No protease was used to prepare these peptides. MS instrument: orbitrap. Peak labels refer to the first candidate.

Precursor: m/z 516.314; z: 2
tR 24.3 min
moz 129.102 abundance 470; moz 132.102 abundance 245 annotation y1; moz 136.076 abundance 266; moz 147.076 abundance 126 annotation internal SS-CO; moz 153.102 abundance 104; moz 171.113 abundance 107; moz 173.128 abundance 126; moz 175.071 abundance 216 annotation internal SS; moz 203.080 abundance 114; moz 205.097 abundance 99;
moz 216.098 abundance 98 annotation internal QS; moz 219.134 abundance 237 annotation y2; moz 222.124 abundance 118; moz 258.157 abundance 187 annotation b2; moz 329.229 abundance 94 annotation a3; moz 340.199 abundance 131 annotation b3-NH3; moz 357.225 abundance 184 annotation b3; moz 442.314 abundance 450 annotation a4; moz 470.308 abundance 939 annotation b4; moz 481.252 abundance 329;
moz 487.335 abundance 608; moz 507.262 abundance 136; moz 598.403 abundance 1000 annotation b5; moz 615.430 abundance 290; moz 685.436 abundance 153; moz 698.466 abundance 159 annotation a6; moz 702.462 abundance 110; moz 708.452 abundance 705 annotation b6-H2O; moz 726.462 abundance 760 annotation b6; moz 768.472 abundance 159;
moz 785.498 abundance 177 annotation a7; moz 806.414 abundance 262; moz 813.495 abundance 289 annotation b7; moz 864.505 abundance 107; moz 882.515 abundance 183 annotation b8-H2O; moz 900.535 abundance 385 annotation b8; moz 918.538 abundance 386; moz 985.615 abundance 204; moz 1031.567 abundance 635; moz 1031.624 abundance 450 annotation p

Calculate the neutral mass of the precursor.
Take the m/z, subtract 1.00728, multiply what remains by 2, and you get 1030.613 Da.

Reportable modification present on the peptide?
None.

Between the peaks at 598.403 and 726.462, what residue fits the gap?
The two peaks differ by 128.059; this matches glutamine (Q), residue mass 128.059.

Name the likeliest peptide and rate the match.
TRVIKQSSL
Assignment confidence: 99%

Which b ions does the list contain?
b2, b3, b4, b5, b6, b7 and b8.